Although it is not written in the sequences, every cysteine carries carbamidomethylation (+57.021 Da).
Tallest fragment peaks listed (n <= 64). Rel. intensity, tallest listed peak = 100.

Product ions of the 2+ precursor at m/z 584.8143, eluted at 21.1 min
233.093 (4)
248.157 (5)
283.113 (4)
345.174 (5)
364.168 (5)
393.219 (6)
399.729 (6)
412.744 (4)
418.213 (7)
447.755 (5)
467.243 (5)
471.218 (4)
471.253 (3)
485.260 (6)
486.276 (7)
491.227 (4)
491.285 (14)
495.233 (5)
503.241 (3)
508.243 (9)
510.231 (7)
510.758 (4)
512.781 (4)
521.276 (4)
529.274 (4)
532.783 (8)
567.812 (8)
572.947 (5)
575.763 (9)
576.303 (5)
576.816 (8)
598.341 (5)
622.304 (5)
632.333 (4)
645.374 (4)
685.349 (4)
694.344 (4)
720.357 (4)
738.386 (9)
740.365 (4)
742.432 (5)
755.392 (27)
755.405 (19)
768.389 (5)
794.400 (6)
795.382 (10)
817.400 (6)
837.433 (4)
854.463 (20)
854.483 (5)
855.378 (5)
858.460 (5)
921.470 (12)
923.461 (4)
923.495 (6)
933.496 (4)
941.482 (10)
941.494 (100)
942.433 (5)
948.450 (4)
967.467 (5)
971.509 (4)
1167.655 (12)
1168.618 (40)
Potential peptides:
  NISVTYKDTK	99%
Modified residues: none
Chemical formula: C51H85N13O18
Calculated monoisotopic mass: 1167.6136 Da
Bonds covered: 5 of 9
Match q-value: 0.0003
Protein: Large ribosomal subunit assembly factor BipA (typA, A0A3M7TIZ1)
Residues: 59-68
Order taken from the database: N1-I2, T5-Y6, K7-D8, T9-K10
Fragment matches:
m/z 248.157: y(2)
m/z 345.174: y(3)-H2O
m/z 471.253: y(8)++
m/z 491.285: y(4)
m/z 503.241: b(9)-NH3++
m/z 508.243: int(TYKD)
m/z 576.303: parent-NH3++
m/z 755.392: y(6)
m/z 837.433: y(7)-NH3
m/z 854.463: y(7)
m/z 921.470: b(8)
m/z 923.495: y(8)-H2O
m/z 941.494: y(8)
m/z 1168.618: parent

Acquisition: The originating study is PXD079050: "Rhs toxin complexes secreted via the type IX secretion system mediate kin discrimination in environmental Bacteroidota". The sample analysed here came from Chryseobacterium nematophagum. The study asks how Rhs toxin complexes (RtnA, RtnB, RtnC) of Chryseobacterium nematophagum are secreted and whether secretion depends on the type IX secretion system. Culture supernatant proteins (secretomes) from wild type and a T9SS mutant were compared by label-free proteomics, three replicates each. The sample: material: culture supernatant (secreted proteins); genotype: wild type; time: overnight culture; extract: TCA precipitation. Proteins were cut into peptides with trypsin. The experiment used timsTOF HT as its mass spectrometer.